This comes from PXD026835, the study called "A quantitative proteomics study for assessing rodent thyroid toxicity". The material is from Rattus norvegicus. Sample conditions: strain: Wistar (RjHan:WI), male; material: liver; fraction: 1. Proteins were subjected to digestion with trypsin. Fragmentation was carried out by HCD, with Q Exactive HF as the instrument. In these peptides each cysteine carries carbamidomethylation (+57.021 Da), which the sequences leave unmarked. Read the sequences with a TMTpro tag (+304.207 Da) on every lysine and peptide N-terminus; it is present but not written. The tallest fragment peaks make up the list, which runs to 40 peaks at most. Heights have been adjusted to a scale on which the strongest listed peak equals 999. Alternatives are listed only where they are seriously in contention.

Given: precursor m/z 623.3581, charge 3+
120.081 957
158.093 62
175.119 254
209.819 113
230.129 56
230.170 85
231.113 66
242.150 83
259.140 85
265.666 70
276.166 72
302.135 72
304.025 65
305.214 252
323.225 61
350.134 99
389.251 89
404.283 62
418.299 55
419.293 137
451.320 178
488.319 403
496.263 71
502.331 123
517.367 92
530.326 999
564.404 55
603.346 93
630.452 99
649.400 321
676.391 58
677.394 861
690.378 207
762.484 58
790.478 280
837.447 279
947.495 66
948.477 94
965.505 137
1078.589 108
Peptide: PQFLLQFSDVLTR
Estimated confidence: firm
Could also be: none found
Species: Rattus norvegicus
Peak annotations: 120.081 is imm. F; 158.093 is y1-NH3; 175.119 is y1; 242.150 is int(LQ); 259.140 is y2-NH3; 276.166 is y2; 302.135 is int(SDV); 305.214 is intact tag; 350.134 is int(FSD); 389.251 is y3; 488.319 is y4; 502.331 is a2; 530.326 is b2; 603.346 is y5; 649.400 is a3; 677.394 is b3; 690.378 is y6; 762.484 is a4; 790.478 is b4; 837.447 is y7; 947.495 is y8-H2O; 948.477 is y8-NH3; 965.505 is y8; 1078.589 is y9